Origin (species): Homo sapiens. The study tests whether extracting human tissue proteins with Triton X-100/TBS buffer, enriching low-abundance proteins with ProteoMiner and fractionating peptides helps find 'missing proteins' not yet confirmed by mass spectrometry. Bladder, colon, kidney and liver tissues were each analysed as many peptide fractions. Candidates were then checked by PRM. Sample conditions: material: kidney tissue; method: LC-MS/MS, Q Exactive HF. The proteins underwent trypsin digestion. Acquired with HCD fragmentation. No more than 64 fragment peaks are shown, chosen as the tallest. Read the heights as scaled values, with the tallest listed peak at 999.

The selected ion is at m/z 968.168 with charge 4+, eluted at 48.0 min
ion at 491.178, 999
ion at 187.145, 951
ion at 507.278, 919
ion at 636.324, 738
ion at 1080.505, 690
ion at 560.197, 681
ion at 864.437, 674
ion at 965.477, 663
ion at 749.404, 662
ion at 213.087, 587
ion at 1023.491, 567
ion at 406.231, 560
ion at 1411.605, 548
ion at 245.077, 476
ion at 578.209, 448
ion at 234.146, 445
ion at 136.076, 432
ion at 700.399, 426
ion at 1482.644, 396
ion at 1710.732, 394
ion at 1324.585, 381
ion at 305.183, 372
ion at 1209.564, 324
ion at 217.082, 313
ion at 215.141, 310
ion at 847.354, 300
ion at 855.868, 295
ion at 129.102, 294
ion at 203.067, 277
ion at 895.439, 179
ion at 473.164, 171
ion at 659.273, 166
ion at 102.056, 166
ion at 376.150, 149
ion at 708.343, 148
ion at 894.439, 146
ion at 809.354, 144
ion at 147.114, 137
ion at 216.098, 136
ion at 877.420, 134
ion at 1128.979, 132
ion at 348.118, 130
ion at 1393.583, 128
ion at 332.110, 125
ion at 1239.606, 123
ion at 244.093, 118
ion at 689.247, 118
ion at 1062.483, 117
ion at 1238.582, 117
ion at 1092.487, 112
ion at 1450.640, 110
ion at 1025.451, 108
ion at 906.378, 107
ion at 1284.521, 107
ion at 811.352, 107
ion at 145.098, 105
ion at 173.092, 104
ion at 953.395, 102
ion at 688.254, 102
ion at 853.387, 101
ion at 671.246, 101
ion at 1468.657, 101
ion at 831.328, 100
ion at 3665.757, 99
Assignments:
147.114	y1 +K
234.146	y2 +S
305.183	y3 +A
406.231	y4 +T
507.278	y5 +T
636.324	y6 +E
749.404	y7 +L
864.437	y8 +D
965.477	y9 +T
1080.505	y10 +D
1209.564	y11 +E
1324.585	y12 +D
1411.605	y13 +S
1482.644	y14 +A
215.141	b2 +TI
708.343	b6
894.439	b8 +SV
1023.491	b9 +E
1238.582	b11 +SQ
1710.732	b15
855.868	b15++
129.102	y1-H2O
1062.483	y10-H2O
1393.583	y13-H2O
877.420	b8-NH3
1450.640	b13-NH3
847.354	b15-NH3++
953.395	b17-NH3++
187.145	a2
145.098	int TA-CO
173.092	int TA
203.067	int DS
213.087	int PD
216.098	int SQ
217.082	int ES
244.093	int QD
245.077	int DE
332.110	int SDE
376.150	int PDY
473.164	int QDND
491.178	int PDYD
578.209	int PDYDS
102.056	imm(E)
136.076	imm(Y)
895.439	b8 13C
Putative IDs:
  TINNQHSVESQDNDQPDYDSVASDEDTDLETTASK as its M+1 isotope, very likely
Molecular formula: C155H238N44O72; Calculated monoisotopic mass: 3867.6315 Da; Matched intensity: 84%; Protein: ARF GTPase-activating protein GIT2 (GIT2, Q14161); Protein positions: 375-409; Taxon: Homo sapiens